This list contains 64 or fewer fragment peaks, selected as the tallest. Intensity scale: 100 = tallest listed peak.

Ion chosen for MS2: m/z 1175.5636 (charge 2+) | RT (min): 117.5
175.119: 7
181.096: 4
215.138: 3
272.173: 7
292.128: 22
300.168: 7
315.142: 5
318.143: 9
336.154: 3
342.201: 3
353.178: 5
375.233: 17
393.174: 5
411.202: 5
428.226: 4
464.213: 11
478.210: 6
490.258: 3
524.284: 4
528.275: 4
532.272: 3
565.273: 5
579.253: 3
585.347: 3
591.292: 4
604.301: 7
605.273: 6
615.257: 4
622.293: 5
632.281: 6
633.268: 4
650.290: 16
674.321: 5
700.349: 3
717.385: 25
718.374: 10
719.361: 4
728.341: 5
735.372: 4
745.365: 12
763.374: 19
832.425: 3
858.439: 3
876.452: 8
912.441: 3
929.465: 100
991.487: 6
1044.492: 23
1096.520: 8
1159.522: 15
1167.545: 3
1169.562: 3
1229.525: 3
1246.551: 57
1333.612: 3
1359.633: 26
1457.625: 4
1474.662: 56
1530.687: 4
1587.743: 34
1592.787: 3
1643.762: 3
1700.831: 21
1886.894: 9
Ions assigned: 929.465 is y(8), 1246.551 is y(11), 1474.662 is y(13), 1587.743 is y(14), 1359.633 is y(12), 717.385 is y(6), 1044.492 is y(9), 292.128 is internal-YQ, 1700.831 is y(15), 763.374 is b(6), 375.233 is y(3), 650.290 is b(5), 1159.522 is y(10), 745.365 is b(6)-18, 464.213 is b(4), 318.143 is b(3)-18, 1886.894 is y(16), 876.452 is b(7), 175.119 is y(1), 604.301 is y(5), 272.173 is internal-WL-28, 300.168 is internal-WL, 632.281 is b(5)-18, 991.487 is b(8), 478.210 is internal-YQW, 393.174 is internal-TYQ, 315.142 is internal-QW, 622.293 is a(5), 591.292 is internal-YQWL, 1457.625 is y(13)-17, 633.268 is b(5)-17, 428.226 is internal-QWL, 858.439 is b(7)-18, 490.258 is y(4), 912.441 is y(8)-17, 579.253 is internal-TYQW, 1229.525 is y(11)-17, 342.201 is internal-LID, 336.154 is b(3)
Interpretation: ATYQWLIDISDDPDLNDSLR
Probability: 0.99
Next best: none close
Chemical formula: C103H156N26O37 | Calculated mass: 2349.1125 Da | Intensity explained: 85% | Cleavages seen: 15 of 19 | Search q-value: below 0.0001 | Taxon: Bacillus atrophaeus | Stretches of unproven order: A1-Y3, P13-D14, S18-L19

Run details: The sample was sourced from Bacillus atrophaeus ATCC 9372. Sample details: strain: ATCC 9372; material: spores; extract: SDS-PAGE single band, trypsin digest. Digest: trypsin. Mass spectrometer: Q Exactive HF.